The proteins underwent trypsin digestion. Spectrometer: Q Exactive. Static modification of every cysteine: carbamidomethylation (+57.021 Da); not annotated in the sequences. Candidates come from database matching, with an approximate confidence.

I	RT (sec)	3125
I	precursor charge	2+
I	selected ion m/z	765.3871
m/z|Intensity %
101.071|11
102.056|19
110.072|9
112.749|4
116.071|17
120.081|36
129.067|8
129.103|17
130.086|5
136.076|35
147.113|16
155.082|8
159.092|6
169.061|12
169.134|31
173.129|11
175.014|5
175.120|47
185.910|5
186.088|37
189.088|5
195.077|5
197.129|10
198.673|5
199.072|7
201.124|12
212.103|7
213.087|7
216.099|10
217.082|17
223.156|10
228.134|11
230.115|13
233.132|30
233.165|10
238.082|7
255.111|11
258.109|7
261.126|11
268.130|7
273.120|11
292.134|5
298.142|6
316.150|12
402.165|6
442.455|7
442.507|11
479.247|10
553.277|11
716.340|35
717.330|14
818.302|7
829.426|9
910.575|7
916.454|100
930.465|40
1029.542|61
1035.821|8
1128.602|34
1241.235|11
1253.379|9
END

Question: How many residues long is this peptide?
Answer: 13 residues in total.

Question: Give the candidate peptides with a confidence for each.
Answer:
* ANSEVLSIYSQYR | confident

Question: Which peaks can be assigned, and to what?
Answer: 101.071 = imm(Q), 102.056 = imm(E), 136.076 = imm(Y), 169.061 = b2-NH3, 173.129 = LS-CO internal, 175.120 = y1, 186.088 = b2, 189.088 = SE-CO internal, 199.072 = SE-H2O internal, 201.124 = LS internal, 216.099 = SQ internal, 217.082 = SE internal, 255.111 = b3-H2O, 273.120 = b3, 298.142 = SEV-H2O internal, 316.150 = SEV internal, 402.165 = b4, 553.277 = y4, 716.340 = y5, 829.426 = y6, 916.454 = y7, 1029.542 = y8, 1128.602 = y9

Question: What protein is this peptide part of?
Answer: DNA-directed RNA polymerase subunit beta' (rpoC, A0AA87NRH8, Treponema medium), residues 632 to 644.

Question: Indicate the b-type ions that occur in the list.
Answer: b2, b3 and b4.

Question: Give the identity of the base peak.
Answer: It is y7 at m/z 916.454: the last 7 residues (SIYSQYR), charge 1+.

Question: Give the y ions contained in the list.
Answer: y1, y4, y5, y6, y7, y8 and y9.